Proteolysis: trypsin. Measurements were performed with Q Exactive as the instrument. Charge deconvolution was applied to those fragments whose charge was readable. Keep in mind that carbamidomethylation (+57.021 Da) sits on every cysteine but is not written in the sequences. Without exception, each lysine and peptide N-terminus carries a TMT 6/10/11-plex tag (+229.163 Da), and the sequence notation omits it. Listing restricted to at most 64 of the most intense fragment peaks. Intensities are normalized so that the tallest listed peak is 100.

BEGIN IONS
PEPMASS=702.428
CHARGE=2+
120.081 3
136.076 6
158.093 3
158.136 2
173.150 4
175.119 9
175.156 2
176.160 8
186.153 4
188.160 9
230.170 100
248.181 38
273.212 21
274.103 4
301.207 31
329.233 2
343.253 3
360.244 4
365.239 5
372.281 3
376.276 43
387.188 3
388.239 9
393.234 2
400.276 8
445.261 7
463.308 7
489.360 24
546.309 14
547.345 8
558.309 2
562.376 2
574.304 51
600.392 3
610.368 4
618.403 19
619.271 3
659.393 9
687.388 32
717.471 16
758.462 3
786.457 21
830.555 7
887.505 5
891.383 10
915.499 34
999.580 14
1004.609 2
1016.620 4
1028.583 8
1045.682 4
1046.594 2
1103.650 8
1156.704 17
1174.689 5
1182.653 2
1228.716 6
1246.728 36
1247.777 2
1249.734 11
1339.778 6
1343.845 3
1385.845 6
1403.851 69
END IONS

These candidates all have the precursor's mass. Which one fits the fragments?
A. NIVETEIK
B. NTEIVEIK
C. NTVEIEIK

Best fit: B
Matched b and y ions per candidate: 6 for A, 11 for B and 7 for C.

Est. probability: 99%
Assigned peaks:
230.170 intact tag
376.276 y1
445.261 b2
489.360 y2
546.309 a3
574.304 b3
600.392 y3-H2O
618.403 y3
659.393 a4
687.388 b4
717.471 y4
758.462 a5
786.457 b5
830.555 y5
887.505 a6
915.499 b6
1028.583 b7
1403.851 parent